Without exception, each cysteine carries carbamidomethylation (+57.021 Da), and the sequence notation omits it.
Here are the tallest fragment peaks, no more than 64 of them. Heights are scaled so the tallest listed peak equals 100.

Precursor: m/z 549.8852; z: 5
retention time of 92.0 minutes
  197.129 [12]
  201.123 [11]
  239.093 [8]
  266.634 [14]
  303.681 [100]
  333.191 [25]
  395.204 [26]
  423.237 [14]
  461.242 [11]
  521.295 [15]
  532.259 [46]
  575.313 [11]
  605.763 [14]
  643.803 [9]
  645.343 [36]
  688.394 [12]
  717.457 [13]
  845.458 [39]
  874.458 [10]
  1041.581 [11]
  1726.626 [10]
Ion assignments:
* 197.129 = internal PV
* 201.123 = internal SI
* 266.634 = y4++
* 395.204 = y3+
* 423.237 = y7++
* 521.295 = y9++
* 532.259 = y4+
* 645.343 = y5+
* 845.458 = y7+
* 1041.581 = y9+
Proposed peptides:
- TNEYLEKYAHAVGLDPVSIIHGYR | 60%
Neutral mass: 2744.390 Da

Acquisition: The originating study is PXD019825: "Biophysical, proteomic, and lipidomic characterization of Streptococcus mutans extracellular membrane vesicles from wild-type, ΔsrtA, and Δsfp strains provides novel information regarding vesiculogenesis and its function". The sample was prepared from Streptococcus mutans serotype C. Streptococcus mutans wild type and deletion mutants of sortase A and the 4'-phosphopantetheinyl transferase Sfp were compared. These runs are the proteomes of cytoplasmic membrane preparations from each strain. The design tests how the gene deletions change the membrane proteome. Conditions of this sample: material: cytoplasmic membrane; medium: Terleckyj defined medium; genotype: wild type. Enzyme: trypsin. Analysis was carried out on Q Exactive HF.